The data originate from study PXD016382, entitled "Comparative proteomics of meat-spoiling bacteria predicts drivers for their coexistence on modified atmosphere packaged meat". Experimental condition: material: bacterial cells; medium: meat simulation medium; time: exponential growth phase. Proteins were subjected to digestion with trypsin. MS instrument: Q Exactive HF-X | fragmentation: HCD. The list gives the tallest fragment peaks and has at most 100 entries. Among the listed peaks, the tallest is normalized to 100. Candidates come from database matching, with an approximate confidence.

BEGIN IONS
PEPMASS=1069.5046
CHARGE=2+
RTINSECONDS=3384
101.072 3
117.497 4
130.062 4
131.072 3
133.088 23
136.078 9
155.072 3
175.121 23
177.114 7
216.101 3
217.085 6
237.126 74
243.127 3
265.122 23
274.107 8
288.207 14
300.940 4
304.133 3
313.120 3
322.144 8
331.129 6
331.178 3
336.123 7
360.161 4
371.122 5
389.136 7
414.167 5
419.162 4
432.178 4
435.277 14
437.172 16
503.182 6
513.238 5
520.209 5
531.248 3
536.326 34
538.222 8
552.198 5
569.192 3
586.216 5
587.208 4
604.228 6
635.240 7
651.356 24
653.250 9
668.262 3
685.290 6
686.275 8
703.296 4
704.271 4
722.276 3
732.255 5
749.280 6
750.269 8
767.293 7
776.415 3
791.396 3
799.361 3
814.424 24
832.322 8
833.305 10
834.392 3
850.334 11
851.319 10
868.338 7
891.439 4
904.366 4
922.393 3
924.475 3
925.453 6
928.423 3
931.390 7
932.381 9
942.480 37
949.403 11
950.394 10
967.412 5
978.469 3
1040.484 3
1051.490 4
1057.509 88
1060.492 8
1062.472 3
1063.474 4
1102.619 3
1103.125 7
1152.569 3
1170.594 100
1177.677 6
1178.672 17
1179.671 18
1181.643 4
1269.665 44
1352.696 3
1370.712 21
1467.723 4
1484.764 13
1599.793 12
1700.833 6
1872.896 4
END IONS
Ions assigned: y1 +R (175.12) | y2 +L (288.21) | y3 +F (435.28) | y4 +T (536.33) | y5 +D (651.36) | y6 +Y (814.42) | y7 +Q (942.48) | y8 +D (1057.51) | y9 +I (1170.59) | y10 +V (1269.67) | y11 +T (1370.71) | y12 +N (1484.76) | y13 +D (1599.79) | y14 +T (1700.83) | y16 +GD (1872.90) | b2 +TY (265.12) | b3 +G (322.14) | b4 +D (437.17) | b5 +T (538.22) | b6 +D (653.25) | b7 +N (767.29) | b8 +T (868.34) | b9 +V (967.41) | y7-H2O (924.48) | y7-NH3 (925.45) | y8-NH3 (1040.48) | y11-H2O (1352.70) | y12-NH3 (1467.72) | y13-H2O^2 (791.40) | b3-H2O (304.13) | b4-H2O (419.16) | b5-H2O (520.21) | b6-H2O (635.24) | b7-H2O (749.28) | b7-NH3 (750.27) | b8-H2O (850.33) | b8-NH3 (851.32) | b9-H2O (949.40) | b9-NH3 (950.39) | b10-NH3 (1063.47) | a2 (237.13) | precursor-NH3^2 (1060.49) | int NT (216.10) | int DT (217.09) | int GDT (274.11) | int TDN-H2O (313.12) | int TDN (331.13) | int YGD (336.12) | int GDTD (389.14) | int TDNT (432.18) | immonium Q (101.07) | immonium Y (136.08)
Candidate: TYGDTDNTVIDQYDTFLR with an M+1 precursor
Certainty: fairly confident
PTMs: none
Explained intensity: 75%
Measured neutral mass: 2136.995 Da (M+1 peak)